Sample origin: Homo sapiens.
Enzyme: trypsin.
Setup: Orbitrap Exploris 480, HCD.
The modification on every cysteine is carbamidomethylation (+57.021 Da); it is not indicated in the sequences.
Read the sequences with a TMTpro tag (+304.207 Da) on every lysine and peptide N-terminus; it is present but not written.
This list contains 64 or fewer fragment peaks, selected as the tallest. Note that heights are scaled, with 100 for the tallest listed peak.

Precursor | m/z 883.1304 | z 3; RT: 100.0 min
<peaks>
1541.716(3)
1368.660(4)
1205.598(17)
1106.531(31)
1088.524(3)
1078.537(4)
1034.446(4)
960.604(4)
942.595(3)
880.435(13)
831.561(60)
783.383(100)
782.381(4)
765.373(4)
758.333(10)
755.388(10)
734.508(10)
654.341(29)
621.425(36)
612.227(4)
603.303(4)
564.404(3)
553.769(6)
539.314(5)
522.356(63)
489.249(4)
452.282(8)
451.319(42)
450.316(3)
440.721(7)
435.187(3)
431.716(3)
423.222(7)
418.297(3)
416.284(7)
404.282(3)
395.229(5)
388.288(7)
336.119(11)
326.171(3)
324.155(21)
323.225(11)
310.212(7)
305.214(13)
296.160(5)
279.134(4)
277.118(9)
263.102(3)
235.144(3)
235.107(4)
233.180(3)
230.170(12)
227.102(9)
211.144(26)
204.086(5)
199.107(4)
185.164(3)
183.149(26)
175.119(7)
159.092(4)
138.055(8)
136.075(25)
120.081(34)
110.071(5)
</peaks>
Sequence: FSDEPPEVYGDFEPLVAK (99%)
Matched intensity: 82%; Backbone bonds with an ion: 14 of 17; From protein: Torsin-1A-interacting protein 1 (TOR1AIP1, Q5JTV8)
Fragment matches: 120.081 = F immonium | 136.075 = Y immonium | 183.149 = int. PL-CO | 199.107 = int. EP-CO | 211.144 = int. PL | 227.102 = int. EP | 235.107 = int. DF-CO | 263.102 = int. DF | 277.118 = int. FE | 305.214 = intact tag | 310.212 = int. PLV | 324.155 = int. EPP | 326.171 = int. PEV | 336.119 = int. YGD | 416.284 = y5++ | 423.222 = int. PPEV | 435.187 = int. VYGD | 451.319 = y1 | 452.282 = b1 | 522.356 = y2 | 539.314 = b2 | 621.425 = y3 | 654.341 = b3 | 734.508 = y4 | 755.388 = a4 | 765.373 = b4-H2O | 783.383 = b4 | 831.561 = y5 | 880.435 = b5 | 942.595 = y6-H2O | 960.604 = y6 | 1078.537 = a7 | 1088.524 = b7-H2O | 1106.531 = b7 | 1205.598 = b8 | 1368.660 = b9